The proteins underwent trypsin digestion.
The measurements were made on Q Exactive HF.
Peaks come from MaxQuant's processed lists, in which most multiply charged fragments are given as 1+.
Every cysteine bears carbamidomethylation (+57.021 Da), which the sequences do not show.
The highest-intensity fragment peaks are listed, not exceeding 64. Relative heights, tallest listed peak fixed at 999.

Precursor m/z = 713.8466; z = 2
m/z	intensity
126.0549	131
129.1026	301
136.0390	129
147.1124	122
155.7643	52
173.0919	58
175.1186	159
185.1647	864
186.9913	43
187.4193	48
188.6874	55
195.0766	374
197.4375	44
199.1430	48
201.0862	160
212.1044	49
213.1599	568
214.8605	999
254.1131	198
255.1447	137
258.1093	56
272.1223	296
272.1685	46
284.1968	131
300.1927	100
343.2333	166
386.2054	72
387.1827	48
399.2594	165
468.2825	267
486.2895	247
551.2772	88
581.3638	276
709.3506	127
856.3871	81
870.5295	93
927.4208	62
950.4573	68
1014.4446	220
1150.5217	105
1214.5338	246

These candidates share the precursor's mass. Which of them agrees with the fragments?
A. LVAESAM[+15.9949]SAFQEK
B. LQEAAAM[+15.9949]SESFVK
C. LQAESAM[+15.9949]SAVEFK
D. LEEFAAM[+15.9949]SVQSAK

Answer: A
Looking at matched b and y ions, we get 9 for A, 1 for B, 1 for C and 1 for D.

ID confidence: 99%
Explained peaks: 129.1026 [y1-H2O] | 147.1124 [y1] | 185.1647 [a2] | 213.1599 [b2] | 284.1968 [b3] | 386.2054 [y3-H2O] | 387.1827 [y3-NH3] | 551.2772 [y4] | 709.3506 [y6] | 856.3871 [y7] | 927.4208 [y8] | 950.4573 [y9-CH4SO] | 1014.4446 [y9] | 1214.5338 [y11]